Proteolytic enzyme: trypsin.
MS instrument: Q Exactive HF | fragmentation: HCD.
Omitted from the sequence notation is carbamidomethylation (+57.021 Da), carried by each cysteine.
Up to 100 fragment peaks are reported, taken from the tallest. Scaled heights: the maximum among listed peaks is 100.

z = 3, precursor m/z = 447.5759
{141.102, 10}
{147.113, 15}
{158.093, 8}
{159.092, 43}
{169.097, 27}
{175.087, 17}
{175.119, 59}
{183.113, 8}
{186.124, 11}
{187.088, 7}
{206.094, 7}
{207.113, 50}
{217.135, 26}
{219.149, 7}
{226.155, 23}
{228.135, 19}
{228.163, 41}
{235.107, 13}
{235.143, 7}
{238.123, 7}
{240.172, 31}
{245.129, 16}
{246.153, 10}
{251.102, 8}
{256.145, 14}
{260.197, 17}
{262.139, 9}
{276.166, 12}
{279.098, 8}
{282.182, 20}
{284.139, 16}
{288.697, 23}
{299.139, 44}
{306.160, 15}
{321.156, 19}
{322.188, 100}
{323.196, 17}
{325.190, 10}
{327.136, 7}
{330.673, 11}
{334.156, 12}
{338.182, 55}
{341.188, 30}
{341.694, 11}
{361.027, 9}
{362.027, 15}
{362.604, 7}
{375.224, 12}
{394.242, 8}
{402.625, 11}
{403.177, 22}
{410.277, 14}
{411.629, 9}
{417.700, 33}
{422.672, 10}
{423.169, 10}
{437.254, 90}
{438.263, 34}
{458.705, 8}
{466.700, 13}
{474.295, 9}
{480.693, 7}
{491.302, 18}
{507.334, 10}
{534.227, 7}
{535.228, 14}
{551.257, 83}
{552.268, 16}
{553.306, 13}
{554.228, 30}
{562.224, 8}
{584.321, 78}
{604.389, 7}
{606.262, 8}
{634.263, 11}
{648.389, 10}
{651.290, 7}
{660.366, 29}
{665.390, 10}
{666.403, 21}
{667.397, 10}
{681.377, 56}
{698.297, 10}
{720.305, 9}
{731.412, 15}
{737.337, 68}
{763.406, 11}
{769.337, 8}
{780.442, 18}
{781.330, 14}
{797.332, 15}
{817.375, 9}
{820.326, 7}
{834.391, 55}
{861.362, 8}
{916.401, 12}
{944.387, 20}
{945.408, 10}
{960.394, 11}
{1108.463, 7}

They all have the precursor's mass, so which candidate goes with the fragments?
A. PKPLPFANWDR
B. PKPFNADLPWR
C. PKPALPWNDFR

Result: C, PKPALPWNDFR. In terms of matched b and y ions, the counts are 2 for A, 3 for B and 9 for C.

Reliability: 0.99
Labelled peaks: 322.188 -> y2 | 551.257 -> y4 | 737.337 -> y5 | 175.119 -> y1 | 834.391 -> y6 | 159.092 -> Imm-W | 417.700 -> y6++ | 226.155 -> b2 | 282.182 -> internal PAL | 410.277 -> internal KPAL | 507.334 -> b5 | 720.305 -> y5-NH3 | 158.093 -> y1-NH3 | 394.242 -> b4 | 534.227 -> y4-NH3